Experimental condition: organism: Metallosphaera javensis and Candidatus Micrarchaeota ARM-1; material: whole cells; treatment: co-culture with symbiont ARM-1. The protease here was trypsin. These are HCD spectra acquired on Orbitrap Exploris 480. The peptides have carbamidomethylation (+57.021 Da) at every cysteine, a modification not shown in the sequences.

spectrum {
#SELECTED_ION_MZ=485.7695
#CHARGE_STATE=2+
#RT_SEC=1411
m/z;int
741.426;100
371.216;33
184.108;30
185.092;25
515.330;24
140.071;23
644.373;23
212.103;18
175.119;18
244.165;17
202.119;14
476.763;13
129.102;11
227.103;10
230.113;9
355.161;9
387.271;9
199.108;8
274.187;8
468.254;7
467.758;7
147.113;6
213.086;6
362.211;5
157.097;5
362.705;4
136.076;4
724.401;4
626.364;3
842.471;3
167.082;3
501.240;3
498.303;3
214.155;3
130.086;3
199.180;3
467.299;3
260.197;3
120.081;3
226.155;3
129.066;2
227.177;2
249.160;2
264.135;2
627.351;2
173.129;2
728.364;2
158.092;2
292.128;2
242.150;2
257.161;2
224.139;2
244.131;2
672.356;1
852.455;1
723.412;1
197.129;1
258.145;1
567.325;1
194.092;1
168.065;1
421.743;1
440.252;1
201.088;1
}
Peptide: QTPEQIVR
Chance of being right: 99%
Mods: none | Molecular formula: C41H71N13O14 | Precursor error: +0.1 ppm | Cleavages seen: 7 of 7 | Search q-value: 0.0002 | Observed mass: 969.524 Da | Residues the ladder does not order: none
Peak identities:
y1-17	158.092
y1	175.119
TP internal	199.108
a2	202.119
b2-18	212.103
b2-17	213.086
QI-28 internal	214.155
PE internal	227.103
b2	230.113
QI internal	242.150
y2-17	257.161
y2	274.187
PEQ internal	355.161
y6-18^2	362.211
y6-17^2	362.705
y6^2	371.216
y3	387.271
y7^2	421.743
parent-18^2	476.763
y4-17	498.303
y4	515.330
y5-18	626.364
y5-17	627.351
y5	644.373
y6-18	723.412
y6-17	724.401
y6	741.426
y7	842.471